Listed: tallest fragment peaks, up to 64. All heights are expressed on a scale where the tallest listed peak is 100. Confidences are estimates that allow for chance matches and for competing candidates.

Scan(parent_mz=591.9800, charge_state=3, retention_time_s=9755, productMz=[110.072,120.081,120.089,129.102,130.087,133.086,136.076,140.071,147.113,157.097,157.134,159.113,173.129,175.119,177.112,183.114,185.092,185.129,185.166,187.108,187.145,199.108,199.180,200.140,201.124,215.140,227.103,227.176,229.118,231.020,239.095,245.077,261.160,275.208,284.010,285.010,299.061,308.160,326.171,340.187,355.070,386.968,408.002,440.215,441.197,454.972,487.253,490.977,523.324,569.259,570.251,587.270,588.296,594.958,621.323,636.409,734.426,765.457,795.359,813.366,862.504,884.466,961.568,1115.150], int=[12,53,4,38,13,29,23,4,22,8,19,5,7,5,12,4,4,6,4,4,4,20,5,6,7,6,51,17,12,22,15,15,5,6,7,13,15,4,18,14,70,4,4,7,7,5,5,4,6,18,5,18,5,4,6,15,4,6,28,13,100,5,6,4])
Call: QTLDEPEVPEIFTKK (0.99)
PTMs: none
Elemental formula: C80H128N18O27
Monoisotopic mass: 1772.9196 Da
Error: -0.8 ppm
Explained intensity: 44%
From protein: Zinc finger CCHC domain-containing protein 8 (ZCCHC8, Q6NZY4)
Location: 576-590
Observed mass: 1772.918 Da
Explained peaks: 120.081 imm. F | 129.102 y1-H2O | 130.087 y1-NH3 | 147.113 y1 | 275.208 y2 | 326.171 b3-NH3 | 340.187 internal-PEI | 440.215 b4-H2O | 441.197 b4-NH3 | 487.253 internal-PEIF | 523.324 y4 | 569.259 b5-H2O | 587.270 b5 | 636.409 y5 | 765.457 y6 | 795.359 b7-H2O | 813.366 b7 | 862.504 y7 | 961.568 y8

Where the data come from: This sample is of Homo sapiens origin. Experimental condition: strain: HEK293T; material: cells; method: Q Exactive, data-dependent MS/MS. Digestion was done with trypsin. Spectra were acquired by HCD fragmentation.